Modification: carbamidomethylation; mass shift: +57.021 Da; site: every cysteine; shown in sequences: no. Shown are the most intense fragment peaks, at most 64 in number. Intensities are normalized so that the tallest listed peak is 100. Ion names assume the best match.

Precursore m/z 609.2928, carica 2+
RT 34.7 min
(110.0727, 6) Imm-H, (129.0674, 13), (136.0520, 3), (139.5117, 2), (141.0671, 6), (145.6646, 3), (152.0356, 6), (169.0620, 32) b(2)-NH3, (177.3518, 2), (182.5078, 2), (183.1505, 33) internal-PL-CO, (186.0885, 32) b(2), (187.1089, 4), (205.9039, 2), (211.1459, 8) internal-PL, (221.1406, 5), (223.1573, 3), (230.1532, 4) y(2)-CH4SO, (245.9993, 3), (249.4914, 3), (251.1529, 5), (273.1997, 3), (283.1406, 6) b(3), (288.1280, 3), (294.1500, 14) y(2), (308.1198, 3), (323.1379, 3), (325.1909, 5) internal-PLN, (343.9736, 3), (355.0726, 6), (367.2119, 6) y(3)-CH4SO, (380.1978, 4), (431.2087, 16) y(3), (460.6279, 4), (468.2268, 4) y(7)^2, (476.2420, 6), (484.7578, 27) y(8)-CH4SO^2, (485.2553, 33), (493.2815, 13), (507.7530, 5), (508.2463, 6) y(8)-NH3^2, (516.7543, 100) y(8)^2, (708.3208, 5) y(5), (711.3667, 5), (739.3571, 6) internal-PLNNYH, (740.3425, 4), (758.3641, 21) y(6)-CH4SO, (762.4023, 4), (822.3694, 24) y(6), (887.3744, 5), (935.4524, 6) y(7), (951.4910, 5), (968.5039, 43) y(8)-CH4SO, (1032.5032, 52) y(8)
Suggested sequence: GQPLNNYHM[+15.9949]K
Reliability: almost certain, 99%
Calculated monoisotopic mass: 1216.5659 Da; Precursor error: +4.2 ppm; Cleavages seen: 6 of 9; Precursor neutral mass: 1216.571 Da

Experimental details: The sample was prepared from Homo sapiens. Fragmentation = HCD.